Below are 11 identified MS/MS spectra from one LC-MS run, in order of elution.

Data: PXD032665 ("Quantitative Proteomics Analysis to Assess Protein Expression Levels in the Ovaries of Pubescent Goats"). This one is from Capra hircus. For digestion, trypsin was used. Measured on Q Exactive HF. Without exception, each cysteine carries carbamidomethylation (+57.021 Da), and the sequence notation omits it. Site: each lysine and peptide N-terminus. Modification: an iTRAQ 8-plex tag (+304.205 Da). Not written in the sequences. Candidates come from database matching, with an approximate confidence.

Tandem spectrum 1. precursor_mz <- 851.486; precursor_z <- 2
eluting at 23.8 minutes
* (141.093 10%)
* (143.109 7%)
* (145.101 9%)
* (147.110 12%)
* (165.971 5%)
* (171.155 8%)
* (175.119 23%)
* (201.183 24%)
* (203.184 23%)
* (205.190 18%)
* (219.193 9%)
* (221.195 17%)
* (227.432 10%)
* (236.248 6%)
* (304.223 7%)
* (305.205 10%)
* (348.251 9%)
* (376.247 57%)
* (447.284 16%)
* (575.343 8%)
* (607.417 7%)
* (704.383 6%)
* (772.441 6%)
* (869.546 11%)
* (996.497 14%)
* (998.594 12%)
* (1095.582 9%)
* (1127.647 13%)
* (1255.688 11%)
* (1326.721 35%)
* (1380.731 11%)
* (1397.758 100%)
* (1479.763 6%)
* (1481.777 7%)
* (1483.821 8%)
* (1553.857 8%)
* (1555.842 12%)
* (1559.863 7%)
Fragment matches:
175.119 → y1 +R
607.417 → y2 +K
869.546 → y4 +YV
998.594 → y5 +E
1127.647 → y6 +E
1255.688 → y7 +Q
1326.721 → y8 +A
376.247 → b1 +A
447.284 → b2 +A
575.343 → b3 +Q
704.383 → b4 +E
996.497 → b6 +EY
1095.582 → b7 +V
348.251 → a1
Best candidate: AAQEEYVKR
Match confidence: secure

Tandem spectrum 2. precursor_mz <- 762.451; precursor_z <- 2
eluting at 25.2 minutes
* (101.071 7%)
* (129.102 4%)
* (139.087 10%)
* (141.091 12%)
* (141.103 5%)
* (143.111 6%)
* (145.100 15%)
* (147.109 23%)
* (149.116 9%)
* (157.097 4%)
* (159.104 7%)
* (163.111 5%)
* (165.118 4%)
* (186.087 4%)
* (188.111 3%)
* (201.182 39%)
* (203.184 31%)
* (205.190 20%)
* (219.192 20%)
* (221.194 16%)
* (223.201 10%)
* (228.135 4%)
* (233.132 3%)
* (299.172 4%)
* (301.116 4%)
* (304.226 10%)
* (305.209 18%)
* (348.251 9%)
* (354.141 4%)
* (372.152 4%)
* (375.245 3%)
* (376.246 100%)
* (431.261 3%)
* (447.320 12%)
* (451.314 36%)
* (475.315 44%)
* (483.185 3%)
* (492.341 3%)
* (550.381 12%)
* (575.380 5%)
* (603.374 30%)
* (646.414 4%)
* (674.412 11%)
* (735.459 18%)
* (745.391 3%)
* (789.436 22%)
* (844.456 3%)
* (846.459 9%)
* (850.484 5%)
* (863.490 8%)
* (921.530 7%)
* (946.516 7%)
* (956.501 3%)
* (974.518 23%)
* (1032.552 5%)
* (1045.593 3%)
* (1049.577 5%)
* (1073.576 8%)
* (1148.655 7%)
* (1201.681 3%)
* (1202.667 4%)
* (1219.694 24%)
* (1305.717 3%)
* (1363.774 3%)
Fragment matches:
451.314 → y1 +K
550.381 → y2 +V
735.459 → y4 +GQ
850.484 → y5 +D
921.530 → y6 +A
1049.577 → y7 +Q
1148.655 → y8 +V
376.246 → b1 +A
475.315 → b2 +V
603.374 → b3 +Q
674.412 → b4 +A
789.436 → b5 +D
846.459 → b6 +G
974.518 → b7 +Q
1073.576 → b8 +V
1032.552 → y7-17
956.501 → b7-18
348.251 → a1
447.320 → a2
575.380 → a3
646.414 → a4
946.516 → a7
1045.593 → a8
186.087 → internal GQ
299.172 → internal VQA
101.071 → imm(Q)
305.209 → cleaved tag
Best candidate: AVQADGQVK
Match confidence: secure

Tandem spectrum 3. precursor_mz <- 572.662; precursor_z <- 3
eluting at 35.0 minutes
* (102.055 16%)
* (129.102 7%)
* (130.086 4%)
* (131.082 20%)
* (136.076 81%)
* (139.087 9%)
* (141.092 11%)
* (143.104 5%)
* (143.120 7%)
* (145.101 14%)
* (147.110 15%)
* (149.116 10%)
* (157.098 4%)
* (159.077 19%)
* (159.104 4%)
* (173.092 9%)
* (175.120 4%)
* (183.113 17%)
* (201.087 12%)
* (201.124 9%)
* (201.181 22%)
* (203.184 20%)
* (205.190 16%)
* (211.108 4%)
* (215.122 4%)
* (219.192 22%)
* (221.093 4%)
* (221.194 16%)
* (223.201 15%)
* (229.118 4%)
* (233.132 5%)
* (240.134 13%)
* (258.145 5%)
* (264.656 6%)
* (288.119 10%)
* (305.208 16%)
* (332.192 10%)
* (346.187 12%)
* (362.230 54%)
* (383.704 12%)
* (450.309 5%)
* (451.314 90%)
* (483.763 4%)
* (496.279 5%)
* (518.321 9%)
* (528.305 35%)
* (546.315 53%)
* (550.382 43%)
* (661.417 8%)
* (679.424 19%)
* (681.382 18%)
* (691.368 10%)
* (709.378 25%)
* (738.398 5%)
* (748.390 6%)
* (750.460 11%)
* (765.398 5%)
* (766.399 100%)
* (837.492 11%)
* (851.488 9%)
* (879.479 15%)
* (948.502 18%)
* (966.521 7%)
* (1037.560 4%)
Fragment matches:
451.314 → y1 +K
550.382 → y2 +V
679.424 → y3 +E
750.460 → y4 +A
837.492 → y5 +S
362.230 → b1 +G
546.315 → b3 +PS
709.378 → b4 +Y
766.399 → b5 +G
879.479 → b6 +L
966.521 → b7 +S
661.417 → y3-18
528.305 → b3-18
691.368 → b4-18
748.390 → b5-18
948.502 → b7-18
518.321 → a3
681.382 → a4
738.398 → a5
851.488 → a6
131.082 → internal SA-28
159.077 → internal SA
173.092 → internal AE-28
183.113 → internal LS-18
201.087 → internal AE
201.124 → internal LS
211.108 → internal EV-18
221.093 → internal YG
229.118 → internal EV
288.119 → internal SAE
102.055 → imm(E)
136.076 → imm(Y)
305.208 → cleaved tag
Best candidate: GPSYGLSAEVK
Match confidence: secure

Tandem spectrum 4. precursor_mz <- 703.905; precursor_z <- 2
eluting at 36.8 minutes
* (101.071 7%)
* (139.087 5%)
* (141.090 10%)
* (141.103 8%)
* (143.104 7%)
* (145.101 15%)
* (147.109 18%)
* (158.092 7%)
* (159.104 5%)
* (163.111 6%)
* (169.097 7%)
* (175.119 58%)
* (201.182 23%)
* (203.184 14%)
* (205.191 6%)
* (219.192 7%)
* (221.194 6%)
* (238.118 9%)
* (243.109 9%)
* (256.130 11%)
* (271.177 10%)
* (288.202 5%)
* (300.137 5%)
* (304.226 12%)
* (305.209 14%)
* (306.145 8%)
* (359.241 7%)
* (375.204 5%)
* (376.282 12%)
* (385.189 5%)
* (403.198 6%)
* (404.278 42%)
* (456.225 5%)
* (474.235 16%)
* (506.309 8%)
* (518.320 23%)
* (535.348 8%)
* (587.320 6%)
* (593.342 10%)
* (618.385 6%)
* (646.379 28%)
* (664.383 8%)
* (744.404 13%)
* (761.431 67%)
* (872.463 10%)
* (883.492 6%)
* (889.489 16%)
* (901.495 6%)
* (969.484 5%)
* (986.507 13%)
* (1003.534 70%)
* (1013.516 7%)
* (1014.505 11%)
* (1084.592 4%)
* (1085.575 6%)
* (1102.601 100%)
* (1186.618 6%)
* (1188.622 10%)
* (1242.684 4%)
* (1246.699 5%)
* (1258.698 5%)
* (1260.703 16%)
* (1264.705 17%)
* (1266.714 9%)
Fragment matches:
175.119 → y1 +R
288.202 → y2 +I
359.241 → y3 +A
506.309 → y4 +F
593.342 → y5 +S
664.383 → y6 +A
761.431 → y7 +P
889.489 → y8 +Q
1003.534 → y9 +N
404.278 → b1 +V
518.320 → b2 +N
646.379 → b3 +Q
901.495 → b6 +PAS
158.092 → y1-17
271.177 → y2-17
744.404 → y7-17
872.463 → y8-17
986.507 → y9-17
883.492 → b6-18
376.282 → a1
618.385 → a3
141.103 → internal PA-28
169.097 → internal PA
238.118 → internal PAS-18
243.109 → internal NQ
256.130 → internal PAS
306.145 → internal ASF
403.198 → internal PASF
474.235 → internal PASFA
587.320 → internal PASFAI
101.071 → imm(Q)
Best candidate: VNQPASFAIR
Match confidence: secure

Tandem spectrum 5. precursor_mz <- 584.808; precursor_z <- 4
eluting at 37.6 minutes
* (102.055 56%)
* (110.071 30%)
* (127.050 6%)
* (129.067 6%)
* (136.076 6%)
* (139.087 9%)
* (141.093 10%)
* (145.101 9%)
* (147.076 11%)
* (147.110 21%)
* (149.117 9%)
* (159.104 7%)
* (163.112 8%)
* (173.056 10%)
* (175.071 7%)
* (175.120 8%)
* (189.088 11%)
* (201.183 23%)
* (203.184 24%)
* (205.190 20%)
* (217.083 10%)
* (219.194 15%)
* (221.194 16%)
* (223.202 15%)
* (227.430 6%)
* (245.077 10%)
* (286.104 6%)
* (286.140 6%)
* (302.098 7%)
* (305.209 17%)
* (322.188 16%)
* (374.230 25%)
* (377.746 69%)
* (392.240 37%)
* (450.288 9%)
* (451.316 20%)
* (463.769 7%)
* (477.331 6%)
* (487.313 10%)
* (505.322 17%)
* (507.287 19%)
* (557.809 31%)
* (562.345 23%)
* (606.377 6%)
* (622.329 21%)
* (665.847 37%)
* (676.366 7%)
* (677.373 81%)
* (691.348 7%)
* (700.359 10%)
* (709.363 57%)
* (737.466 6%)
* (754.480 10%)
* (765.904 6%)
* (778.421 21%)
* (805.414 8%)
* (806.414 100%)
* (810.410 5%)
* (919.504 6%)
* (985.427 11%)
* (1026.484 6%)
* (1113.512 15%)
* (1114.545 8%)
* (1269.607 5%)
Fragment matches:
451.316 → y1 +K
754.480 → y3 +FR
377.746 → y3(2+)
463.769 → y5(2+) +GD
507.287 → y6(2+) +S
557.809 → y7(2+) +T
622.329 → y8(2+) +E
665.847 → y9(2+) +S
709.363 → y10(2+) +S
765.904 → y11(2+) +I
392.240 → b1 +S
505.322 → b2 +L
562.345 → b3 +G
677.373 → b4 +D
806.414 → b5 +E
919.504 → b6 +I
737.466 → y3-17
700.359 → y10-18(2+)
487.313 → b2-18
477.331 → a2
778.421 → a5
147.076 → internal SS-28
173.056 → internal GD
175.071 → internal SS
189.088 → internal TS
217.083 → internal SE
245.077 → internal DE
286.140 → internal LGD
302.098 → internal GDE
102.055 → imm(E)
305.209 → cleaved tag
Best candidate: SLGDEISSETSGDFRK
Match confidence: secure

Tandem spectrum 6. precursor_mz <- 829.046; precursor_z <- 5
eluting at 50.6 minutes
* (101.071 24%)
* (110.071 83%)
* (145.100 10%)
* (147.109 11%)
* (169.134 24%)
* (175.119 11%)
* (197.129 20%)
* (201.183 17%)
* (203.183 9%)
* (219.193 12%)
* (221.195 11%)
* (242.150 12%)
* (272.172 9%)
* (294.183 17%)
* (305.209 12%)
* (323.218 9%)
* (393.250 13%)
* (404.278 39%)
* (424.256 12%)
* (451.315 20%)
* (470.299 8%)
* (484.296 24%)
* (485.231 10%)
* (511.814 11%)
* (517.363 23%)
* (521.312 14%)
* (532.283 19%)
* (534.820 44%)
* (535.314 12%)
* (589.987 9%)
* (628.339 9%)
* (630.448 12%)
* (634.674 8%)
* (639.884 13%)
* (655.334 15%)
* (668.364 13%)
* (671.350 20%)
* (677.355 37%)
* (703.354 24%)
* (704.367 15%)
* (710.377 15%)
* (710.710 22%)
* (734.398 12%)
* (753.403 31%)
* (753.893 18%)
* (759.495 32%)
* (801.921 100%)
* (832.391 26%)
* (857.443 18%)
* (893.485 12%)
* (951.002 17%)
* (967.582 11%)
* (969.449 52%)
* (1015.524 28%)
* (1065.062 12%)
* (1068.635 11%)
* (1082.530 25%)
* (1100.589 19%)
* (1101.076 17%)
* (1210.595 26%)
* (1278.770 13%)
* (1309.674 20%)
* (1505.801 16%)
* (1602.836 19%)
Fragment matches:
175.119 → y1 +R
272.172 → y2 +P
532.283 → y4 +PY
703.354 → y6 +GN
832.391 → y7 +E
969.449 → y8 +H
485.231 → y8(2+)
1082.530 → y9 +L
1210.595 → y10 +Q
1309.674 → y11 +V
655.334 → y11(2+)
1505.801 → y13 +PV
753.403 → y13(2+)
1602.836 → y14 +P
801.921 → y14(2+)
404.278 → b1 +V
517.363 → b2 +L
630.448 → b3 +L
759.495 → b4 +E
967.582 → b6 +AH
484.296 → b6(2+)
1068.635 → b7 +T
534.820 → b7(2+)
1278.770 → b9 +PL
639.884 → b9(2+)
893.485 → b14(2+)
857.443 → y15-17(2+)
169.134 → internal PV-28
197.129 → internal PV
242.150 → internal LQ
294.183 → internal PPV
393.250 → internal PPVV
424.256 → internal PVVQ
101.071 → imm(Q)
110.071 → imm(H)
Best candidate: VLLEAHTPLPHGTDNEVAVLQPPVVQLHEGNPYPR
Match confidence: secure

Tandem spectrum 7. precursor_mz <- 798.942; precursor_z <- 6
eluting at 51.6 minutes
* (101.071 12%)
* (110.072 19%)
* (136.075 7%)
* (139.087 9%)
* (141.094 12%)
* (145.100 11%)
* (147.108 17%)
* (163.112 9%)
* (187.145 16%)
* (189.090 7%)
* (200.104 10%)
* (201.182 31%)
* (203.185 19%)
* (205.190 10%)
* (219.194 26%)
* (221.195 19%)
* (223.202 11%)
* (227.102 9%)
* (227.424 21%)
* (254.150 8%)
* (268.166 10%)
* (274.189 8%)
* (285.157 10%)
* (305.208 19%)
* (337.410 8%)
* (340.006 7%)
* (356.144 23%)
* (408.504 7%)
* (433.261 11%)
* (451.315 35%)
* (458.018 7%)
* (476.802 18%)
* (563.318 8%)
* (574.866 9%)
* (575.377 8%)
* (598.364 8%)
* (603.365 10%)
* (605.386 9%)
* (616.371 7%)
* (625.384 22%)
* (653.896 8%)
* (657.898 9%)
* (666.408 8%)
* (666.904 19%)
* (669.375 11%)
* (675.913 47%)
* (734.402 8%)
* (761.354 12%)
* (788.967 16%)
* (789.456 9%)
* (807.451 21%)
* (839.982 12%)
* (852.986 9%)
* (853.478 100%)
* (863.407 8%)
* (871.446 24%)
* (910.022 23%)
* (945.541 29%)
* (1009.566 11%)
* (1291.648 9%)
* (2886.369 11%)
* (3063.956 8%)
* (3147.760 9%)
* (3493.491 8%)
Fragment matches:
451.315 → y1 +K
598.364 → y2 +M[+15.9949]
871.446 → y5 +SDA
476.802 → b3(2+) +QSK
574.866 → b5(2+) +PV
625.384 → b6(2+) +T
675.913 → b7(2+) +T
788.967 → b9(2+) +PE
853.478 → b10(2+) +E
910.022 → b11(2+) +I
945.541 → b12(2+) +A
1009.566 → b13(2+) +Q
605.386 → y3-64
807.451 → y5-64
666.904 → b7-18(2+)
285.157 → internal IGN
356.144 → internal PEE
101.071 → imm(Q)
Best candidate: QSKPVTTPEEIAQVATISANGDKEIGNIISDAM[+15.9949]K
Match confidence: probable

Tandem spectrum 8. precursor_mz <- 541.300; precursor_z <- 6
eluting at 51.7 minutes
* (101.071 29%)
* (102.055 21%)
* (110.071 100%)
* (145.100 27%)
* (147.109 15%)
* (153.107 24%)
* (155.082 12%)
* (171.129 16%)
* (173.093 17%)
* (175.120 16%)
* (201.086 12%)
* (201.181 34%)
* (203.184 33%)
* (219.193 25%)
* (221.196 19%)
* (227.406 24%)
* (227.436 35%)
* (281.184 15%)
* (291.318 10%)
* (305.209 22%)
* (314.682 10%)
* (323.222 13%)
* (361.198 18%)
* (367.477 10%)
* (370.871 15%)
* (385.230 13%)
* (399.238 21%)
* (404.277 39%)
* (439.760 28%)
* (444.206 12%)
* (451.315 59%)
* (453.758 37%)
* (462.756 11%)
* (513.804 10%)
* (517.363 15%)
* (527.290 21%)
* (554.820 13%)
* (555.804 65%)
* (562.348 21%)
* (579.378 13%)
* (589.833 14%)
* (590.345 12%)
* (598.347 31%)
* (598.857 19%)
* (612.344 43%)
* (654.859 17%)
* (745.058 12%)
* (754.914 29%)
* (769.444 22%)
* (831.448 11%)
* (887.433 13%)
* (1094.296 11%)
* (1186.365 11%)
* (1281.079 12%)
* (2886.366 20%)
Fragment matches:
451.315 → y1 +K
579.378 → y2 +Q
404.277 → b1 +V
517.363 → b2 +I
769.444 → b4 +HD
385.230 → b4(2+)
453.758 → b5(2+) +H
527.290 → b6(2+) +F
555.804 → b7(2+) +G
370.871 → b7(3+)
612.344 → b8(2+) +I
754.914 → b11(2+) +VEG
831.448 → b20(3+)
562.348 → y2-17
155.082 → internal TA-18
173.093 → internal TA
101.071 → imm(Q)
102.055 → imm(E)
110.071 → imm(H)
Best candidate: VIHDHFGIVEGLM[+15.9949]TTVHAITATQK
Match confidence: probable

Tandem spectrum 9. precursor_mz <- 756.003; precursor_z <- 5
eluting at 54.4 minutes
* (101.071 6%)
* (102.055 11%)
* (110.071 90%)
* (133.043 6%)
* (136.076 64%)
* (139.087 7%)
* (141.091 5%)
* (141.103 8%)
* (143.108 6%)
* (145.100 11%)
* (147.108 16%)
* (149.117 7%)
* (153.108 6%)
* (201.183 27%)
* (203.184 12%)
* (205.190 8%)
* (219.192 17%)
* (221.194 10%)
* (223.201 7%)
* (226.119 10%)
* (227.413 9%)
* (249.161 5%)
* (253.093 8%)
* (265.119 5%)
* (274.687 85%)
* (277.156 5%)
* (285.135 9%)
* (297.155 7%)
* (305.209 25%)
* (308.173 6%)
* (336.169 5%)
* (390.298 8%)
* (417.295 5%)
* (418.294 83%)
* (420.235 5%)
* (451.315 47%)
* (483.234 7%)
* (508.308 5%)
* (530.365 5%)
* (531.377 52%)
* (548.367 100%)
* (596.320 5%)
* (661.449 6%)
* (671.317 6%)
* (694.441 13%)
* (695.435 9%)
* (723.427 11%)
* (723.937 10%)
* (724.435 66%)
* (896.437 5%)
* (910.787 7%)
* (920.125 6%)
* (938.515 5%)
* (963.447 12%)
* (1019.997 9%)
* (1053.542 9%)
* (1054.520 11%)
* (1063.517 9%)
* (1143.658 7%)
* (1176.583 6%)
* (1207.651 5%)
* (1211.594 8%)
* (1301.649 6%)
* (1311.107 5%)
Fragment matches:
451.315 → y1 +K
548.367 → y2 +P
274.687 → y2(2+)
661.449 → y3 +I
418.294 → b1 +I
531.377 → b2 +I
694.441 → b3 +Y
938.515 → b5 +ED
1053.542 → b6 +D
896.437 → b12-18(2+)
390.298 → a1
226.119 → internal PQ
253.093 → internal HD
285.135 → internal FH
297.155 → internal PQA
483.234 → internal PTHF
101.071 → imm(Q)
102.055 → imm(E)
110.071 → imm(H)
133.043 → imm(C(cam))
136.076 → imm(Y)
305.209 → cleaved tag
Best candidate: IIYEDDQCLAFHDISPQAPTHFLVIPK
Match confidence: probable

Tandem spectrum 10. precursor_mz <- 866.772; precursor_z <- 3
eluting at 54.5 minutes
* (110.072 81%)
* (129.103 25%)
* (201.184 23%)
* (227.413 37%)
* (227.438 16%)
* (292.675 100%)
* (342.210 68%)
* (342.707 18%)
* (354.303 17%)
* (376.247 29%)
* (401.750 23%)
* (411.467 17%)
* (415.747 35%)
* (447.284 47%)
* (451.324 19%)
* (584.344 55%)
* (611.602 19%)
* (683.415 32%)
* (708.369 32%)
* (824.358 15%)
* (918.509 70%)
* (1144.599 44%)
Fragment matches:
708.369 → y6
918.509 → y8 +PL
1144.599 → y10 +PE
376.247 → b1 +A
447.284 → b2 +A
584.344 → b3 +H
292.675 → b3(2+)
683.415 → b4 +V
342.210 → b4(2+)
415.747 → b5(2+) +F
110.072 → imm(H)
Best candidate: AAHVFFTDTCPEPLFSELGR
Match confidence: probable

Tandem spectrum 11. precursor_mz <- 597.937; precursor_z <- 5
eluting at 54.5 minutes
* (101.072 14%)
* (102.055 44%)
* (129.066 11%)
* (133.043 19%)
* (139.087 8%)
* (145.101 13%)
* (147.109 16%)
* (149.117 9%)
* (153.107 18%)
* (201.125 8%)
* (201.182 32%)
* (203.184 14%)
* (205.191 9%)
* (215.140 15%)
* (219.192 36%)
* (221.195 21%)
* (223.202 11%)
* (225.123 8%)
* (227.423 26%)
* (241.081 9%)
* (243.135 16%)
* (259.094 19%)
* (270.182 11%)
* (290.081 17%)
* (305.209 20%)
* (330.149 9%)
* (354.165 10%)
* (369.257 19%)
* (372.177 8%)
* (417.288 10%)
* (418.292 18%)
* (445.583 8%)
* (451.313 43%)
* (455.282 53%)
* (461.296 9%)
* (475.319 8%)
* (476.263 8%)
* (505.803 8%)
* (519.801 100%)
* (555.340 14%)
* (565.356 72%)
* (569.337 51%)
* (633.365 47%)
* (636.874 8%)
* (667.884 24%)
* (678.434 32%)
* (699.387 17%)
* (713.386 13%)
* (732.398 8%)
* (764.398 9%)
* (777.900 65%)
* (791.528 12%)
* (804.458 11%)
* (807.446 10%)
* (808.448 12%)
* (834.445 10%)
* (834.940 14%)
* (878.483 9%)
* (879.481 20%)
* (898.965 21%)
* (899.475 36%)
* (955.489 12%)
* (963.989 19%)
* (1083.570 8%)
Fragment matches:
451.313 → y1 +K
565.356 → y2 +N
678.434 → y3 +I
791.528 → y4 +I
369.257 → b1(2+) +K
455.282 → b3(2+) +GD
519.801 → b4(2+) +E
569.337 → b5(2+) +V
633.365 → b6(2+) +Q
713.386 → b7(2+) +C
777.900 → b8(2+) +E
834.445 → b9(2+) +I
898.965 → b10(2+) +E
270.182 → internal LGV
290.081 → internal CE
354.165 → internal EIE-18
372.177 → internal EIE
101.072 → imm(Q)
102.055 → imm(E)
133.043 → imm(C(cam))
305.209 → cleaved tag
834.940 → b9(2+) M+1
Best candidate: KGDEVQCEIEELGVIINK
Match confidence: secure